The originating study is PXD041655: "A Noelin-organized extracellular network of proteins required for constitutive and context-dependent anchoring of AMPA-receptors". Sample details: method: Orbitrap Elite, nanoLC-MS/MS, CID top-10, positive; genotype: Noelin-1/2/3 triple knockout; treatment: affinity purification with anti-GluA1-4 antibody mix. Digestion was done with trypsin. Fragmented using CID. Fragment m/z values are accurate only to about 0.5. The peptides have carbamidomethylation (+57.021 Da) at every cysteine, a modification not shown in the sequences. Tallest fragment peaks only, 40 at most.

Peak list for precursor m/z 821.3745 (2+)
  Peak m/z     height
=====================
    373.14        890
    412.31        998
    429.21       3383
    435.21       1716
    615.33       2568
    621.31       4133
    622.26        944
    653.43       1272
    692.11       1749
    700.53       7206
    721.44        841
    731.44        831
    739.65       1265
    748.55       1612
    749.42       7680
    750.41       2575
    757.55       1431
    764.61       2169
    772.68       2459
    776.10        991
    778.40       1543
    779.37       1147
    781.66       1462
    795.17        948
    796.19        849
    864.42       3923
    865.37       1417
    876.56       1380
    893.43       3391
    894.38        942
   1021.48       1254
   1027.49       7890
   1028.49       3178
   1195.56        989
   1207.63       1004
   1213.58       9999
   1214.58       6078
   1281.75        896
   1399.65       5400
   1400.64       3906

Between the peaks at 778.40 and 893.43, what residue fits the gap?
The gap comes to 115.03. The residue that fits is aspartate (D), residue mass 115.03.

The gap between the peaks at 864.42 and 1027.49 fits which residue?
The difference is 163.07, which corresponds to tyrosine (Y), residue mass 163.06.

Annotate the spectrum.
| m/z | ion |
|---|---|
| 435.21 | y4 |
| 621.31 | y6 |
| 749.42 | y7 |
| 864.42 | y8 |
| 1027.49 | y9 |
| 1213.58 | y10 |
| 1399.65 | y11 |
| 700.53 | y11^2 |
| 764.61 | y12^2 |
| 429.21 | b3 |
| 615.33 | b4 |
| 778.40 | b5 |
| 893.43 | b6 |
| 1021.48 | b7 |
| 1207.63 | b9 |
| 748.55 | b12^2 |
| 731.44 | y7-H2O |
| 1195.56 | y10-H2O |
| 412.31 | b3-NH3 |
| 622.26 | y6 isotope |
| 865.37 | y8 isotope |
| 894.38 | b6 isotope |
| 1028.49 | y9 isotope |
| 1214.58 | y10 isotope |
| 1400.64 | y11 isotope |

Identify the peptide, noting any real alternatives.
NKWWYDKGECGAK, firm

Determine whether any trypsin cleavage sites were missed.
Total missed: 2 (after K2 and K7).